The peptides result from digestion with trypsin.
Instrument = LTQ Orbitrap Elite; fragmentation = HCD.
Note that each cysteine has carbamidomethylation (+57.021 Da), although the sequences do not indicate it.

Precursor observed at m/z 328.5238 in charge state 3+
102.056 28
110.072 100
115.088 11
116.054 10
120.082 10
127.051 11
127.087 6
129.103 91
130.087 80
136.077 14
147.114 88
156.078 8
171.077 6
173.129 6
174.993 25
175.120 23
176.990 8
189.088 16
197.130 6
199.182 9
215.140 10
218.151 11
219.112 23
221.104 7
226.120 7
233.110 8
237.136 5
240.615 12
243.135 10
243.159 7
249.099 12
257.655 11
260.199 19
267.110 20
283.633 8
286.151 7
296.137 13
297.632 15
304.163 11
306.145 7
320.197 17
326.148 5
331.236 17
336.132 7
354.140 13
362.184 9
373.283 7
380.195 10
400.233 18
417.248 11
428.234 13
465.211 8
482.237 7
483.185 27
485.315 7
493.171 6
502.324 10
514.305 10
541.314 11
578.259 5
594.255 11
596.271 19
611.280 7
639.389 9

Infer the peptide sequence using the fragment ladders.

The precursor ion (m/z 328.5238, charge 3+) has a neutral mass of 982.550 Da.

y series | from C-terminus | start H2O + H+ (19.018):
y1 147.114: +128.096 = K
y2 260.199: +113.085 = L/I
y3 373.283: +113.084 = L/I
y4 502.324: +129.041 = E
y5 639.389: +137.065 = H
MH+ - last y ion: 344.17 = a stretch that the mass alone does not identify

Series: b; read from: N-terminus; start: a proton (1.007):
b ion 482.237: +481.230 = a stretch that the mass alone does not identify
b ion 611.280: +129.043 = E
End of the b ladder to MH+ - H2O: 354.27 = a stretch that the mass alone does not identify

What the steps support is [gap 344.17]HELLK; they leave the rest open. Each L may be isoleucine.

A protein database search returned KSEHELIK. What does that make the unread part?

344.17: KSE, 344.170 by calculation
Peptide mass: 982.545 Da (calculated).

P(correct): 99%
Ions assigned:
147.114 y1
260.199 y2
373.283 y3
502.324 y4
639.389 y5
320.197 y5²⁺
428.234 y7²⁺
482.237 b4
611.280 b5
306.145 b5²⁺
129.103 y1-H2O
130.087 y1-NH3
465.211 b4-NH3
233.110 b4-NH3²⁺
594.255 b5-NH3
297.632 b5-NH3²⁺
336.132 internal-SEH-H2O
354.140 internal-SEH
362.184 internal-HEL-H2O
380.195 internal-HEL
483.185 internal-SEHE
102.056 immonium E
110.072 immonium H